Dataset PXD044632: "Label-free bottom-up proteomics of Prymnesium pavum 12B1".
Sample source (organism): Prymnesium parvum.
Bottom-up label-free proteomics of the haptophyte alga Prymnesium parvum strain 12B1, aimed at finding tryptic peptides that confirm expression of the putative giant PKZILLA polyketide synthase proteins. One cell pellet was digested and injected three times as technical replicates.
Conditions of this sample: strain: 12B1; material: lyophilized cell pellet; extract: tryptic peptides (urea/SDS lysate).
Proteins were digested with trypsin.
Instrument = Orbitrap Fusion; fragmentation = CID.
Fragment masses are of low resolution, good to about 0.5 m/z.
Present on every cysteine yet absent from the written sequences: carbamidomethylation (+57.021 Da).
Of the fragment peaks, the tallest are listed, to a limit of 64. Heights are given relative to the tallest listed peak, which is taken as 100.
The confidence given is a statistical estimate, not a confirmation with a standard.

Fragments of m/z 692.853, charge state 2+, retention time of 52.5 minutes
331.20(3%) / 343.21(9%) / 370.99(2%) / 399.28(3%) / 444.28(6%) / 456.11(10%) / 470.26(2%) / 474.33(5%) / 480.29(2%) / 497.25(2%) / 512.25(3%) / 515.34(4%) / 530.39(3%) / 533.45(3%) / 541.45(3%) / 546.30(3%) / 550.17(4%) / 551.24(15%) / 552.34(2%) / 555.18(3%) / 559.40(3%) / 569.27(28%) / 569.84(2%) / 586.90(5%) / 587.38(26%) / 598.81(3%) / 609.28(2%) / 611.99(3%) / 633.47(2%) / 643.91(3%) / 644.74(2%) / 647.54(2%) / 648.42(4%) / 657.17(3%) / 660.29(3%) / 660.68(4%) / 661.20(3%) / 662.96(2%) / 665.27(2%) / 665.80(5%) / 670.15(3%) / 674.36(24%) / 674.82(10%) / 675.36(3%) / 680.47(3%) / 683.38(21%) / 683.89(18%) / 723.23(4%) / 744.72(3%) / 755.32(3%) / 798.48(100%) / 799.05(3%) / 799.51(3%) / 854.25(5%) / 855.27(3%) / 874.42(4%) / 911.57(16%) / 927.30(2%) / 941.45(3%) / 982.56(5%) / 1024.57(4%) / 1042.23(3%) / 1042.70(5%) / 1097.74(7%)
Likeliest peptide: STVDALPADATPAR (very strong)
Modifications: none; Formula: C58H97N17O22; Monoisotopic mass: 1383.6994 Da; Explained intensity: 58%; Backbone bonds with an ion: 6 of 13; Source protein: Protein MON2 homolog (AB1Y20_007511, A0AB34IZ11); Precursor neutral mass: 1383.691 Da; Order taken from the database: S1-D4, P7-D9, P12-R14
Fragment assignments:
331.20(3%) (?) / 343.21(9%) (y3) / 370.99(2%) (?) / 399.28(3%) (?) / 444.28(6%) (y4) / 456.11(10%) (y9 2+ or b5-H2O) / 470.26(2%) (?) / 474.33(5%) (b5) / 480.29(2%) (?) / 497.25(2%) (?) / 512.25(3%) (?) / 515.34(4%) (y5) / 530.39(3%) (?) / 533.45(3%) (?) / 541.45(3%) (?) / 546.30(3%) (?) / 550.17(4%) (?) / 551.24(15%) (?) / 552.34(2%) (?) / 555.18(3%) (?) / 559.40(3%) (a6) / 569.27(28%) (b6-H2O) / 569.84(2%) (?) / 586.90(5%) (?) / 587.38(26%) (b6) / 598.81(3%) (?) / 609.28(2%) (?) / 611.99(3%) (?) / 633.47(2%) (?) / 643.91(3%) (?) / 644.74(2%) (?) / 647.54(2%) (?) / 648.42(4%) (?) / 657.17(3%) (?) / 660.29(3%) (?) / 660.68(4%) (?) / 661.20(3%) (?) / 662.96(2%) (?) / 665.27(2%) (?) / 665.80(5%) (?) / 670.15(3%) (?) / 674.36(24%) (?) / 674.82(10%) (?) / 675.36(3%) (?) / 680.47(3%) (?) / 683.38(21%) (y7-H2O) / 683.89(18%) (prec-H2O 2+) / 723.23(4%) (?) / 744.72(3%) (?) / 755.32(3%) (?) / 798.48(100%) (y8) / 799.05(3%) (?) / 799.51(3%) (?) / 854.25(5%) (?) / 855.27(3%) (?) / 874.42(4%) (?) / 911.57(16%) (y9) / 927.30(2%) (?) / 941.45(3%) (b10) / 982.56(5%) (y10) / 1024.57(4%) (b11-H2O) / 1042.23(3%) (?) / 1042.70(5%) (b11) / 1097.74(7%) (?)